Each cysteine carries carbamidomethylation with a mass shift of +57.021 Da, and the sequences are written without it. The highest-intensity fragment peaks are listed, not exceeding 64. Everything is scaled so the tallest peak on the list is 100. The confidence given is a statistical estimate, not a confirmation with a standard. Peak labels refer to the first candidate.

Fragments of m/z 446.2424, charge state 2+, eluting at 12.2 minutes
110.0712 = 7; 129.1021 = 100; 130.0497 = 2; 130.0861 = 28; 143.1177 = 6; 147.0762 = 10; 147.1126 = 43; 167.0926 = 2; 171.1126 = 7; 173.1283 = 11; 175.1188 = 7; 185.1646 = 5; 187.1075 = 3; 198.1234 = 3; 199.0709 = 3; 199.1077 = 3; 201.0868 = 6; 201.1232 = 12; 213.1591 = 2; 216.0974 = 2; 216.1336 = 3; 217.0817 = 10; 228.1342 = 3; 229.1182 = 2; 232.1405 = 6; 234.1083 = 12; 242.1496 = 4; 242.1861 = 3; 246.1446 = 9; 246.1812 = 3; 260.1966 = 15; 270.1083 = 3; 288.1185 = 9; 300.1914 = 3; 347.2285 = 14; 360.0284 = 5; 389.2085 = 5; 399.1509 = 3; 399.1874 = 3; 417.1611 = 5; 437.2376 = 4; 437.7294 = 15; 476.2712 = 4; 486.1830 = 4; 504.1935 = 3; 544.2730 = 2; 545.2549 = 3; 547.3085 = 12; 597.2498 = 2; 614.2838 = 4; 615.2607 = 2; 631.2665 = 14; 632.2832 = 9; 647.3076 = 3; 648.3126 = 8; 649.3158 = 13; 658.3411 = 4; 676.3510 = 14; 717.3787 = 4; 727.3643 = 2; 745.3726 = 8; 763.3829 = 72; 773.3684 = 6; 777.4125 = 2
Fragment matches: 129.1021 y_1-18; 130.0861 y_1-17; 147.1126 y_1; 173.1283 int(SL-28); 198.1234 b_2-18; 199.0709 int(SE-18); 199.1077 b_2-17; 201.0868 int(EA); 201.1232 int(SL); 216.1336 b_2; 217.0817 int(SE); 242.1861 y_2-18; 260.1966 y_2; 270.1083 int(SEA-18); 288.1185 int(SEA); 347.2285 y_3; 399.1874 b_4-17; 417.1611 int(SEAE); 437.2376 p-18^2; 437.7294 p-17^2; 476.2712 y_4; 545.2549 b_5; 547.3085 y_5; 614.2838 b_6-18; 615.2607 b_6-17; 632.2832 b_6; 658.3411 y_6-18; 676.3510 y_6; 717.3787 a_7; 727.3643 b_7-18; 745.3726 b_7; 763.3829 y_7
Possible peptides:
#1 KSEAESLK: 0.99
Modifications: none
Mass error: -0.7 ppm
Matched intensity: 72%
Protein match: Guanine nucleotide-binding protein subunit beta-5 (GNB5, A0A3S5ZPL0)
Residues: 115-122
Species: Bos taurus
Neutral mass: 890.470 Da
Termini: one end was not made by the enzyme

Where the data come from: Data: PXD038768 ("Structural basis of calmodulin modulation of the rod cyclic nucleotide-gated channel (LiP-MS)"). This one is from Bos taurus. Digestion was done with trypsin. Instrument: Orbitrap Exploris 480; fragmentation: HCD.